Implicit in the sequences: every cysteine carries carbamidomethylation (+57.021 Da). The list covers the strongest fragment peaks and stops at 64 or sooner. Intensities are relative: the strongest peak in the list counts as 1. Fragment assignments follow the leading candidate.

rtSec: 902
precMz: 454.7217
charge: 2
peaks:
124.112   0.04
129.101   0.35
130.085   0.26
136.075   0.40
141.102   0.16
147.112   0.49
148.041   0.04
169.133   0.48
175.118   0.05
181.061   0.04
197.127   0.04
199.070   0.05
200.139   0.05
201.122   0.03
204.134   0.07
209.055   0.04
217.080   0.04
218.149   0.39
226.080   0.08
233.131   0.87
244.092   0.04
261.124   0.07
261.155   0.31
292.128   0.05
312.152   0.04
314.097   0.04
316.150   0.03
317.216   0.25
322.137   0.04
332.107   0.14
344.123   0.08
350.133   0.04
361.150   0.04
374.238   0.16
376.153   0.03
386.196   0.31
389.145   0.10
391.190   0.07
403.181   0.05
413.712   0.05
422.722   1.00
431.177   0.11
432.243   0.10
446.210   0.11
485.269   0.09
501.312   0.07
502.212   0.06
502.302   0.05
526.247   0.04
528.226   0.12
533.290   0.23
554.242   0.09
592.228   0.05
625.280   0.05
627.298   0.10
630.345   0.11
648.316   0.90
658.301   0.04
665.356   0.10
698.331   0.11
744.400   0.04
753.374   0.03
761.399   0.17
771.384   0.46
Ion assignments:
| m/z | ion |
|---|---|
| 422.722 | parent-CH4SO²⁺ |
| 648.316 | y6 |
| 233.131 | a2 |
| 147.112 | y1 |
| 218.149 | y2 |
| 129.101 | y1-H2O |
| 130.085 | y1-NH3 |
| 317.216 | y3 |
| 533.290 | y5 |
| 761.399 | y7 |
| 332.107 | DTD internal |
| 528.226 | b5-CH4SO |
| 446.210 | parent-NH3²⁺ |
| 431.177 | DTDV internal |
| 698.331 | b7-CH4SO |
| 432.243 | y4 |
| 627.298 | b6-CH4SO |
| 261.124 | b2 |
| 200.139 | y2-H2O |
| 592.228 | b5 |
| 197.127 | b2-CH4SO |
| 314.097 | DTD-H2O internal |
| 312.152 | b3-CH4SO |
| 316.150 | y6-NH3²⁺ |
| 376.153 | b3 |
| 201.122 | y2-NH3 |
Plausible peptides:
- M[Oxidation]IDTDVAK 0.99
Mods: oxidation on M1
Calculated monoisotopic mass: 907.4321 Da
Explained intensity: 60%
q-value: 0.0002
Protein: Phosphoacetylglucosamine mutase (pgm-3, Q19680)
Position in protein: 496-503
Precursor neutral mass: 907.429 Da
Order not shown by the fragments: none

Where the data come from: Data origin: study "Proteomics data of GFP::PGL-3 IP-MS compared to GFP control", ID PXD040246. This one is from Caenorhabditis elegans. Conditions of this sample: material: embryos; treatment: heat stress (26 °C); extract: GFP-Trap immunoprecipitation. Cleavage enzyme: trypsin. Setup: Orbitrap Exploris 480, HCD.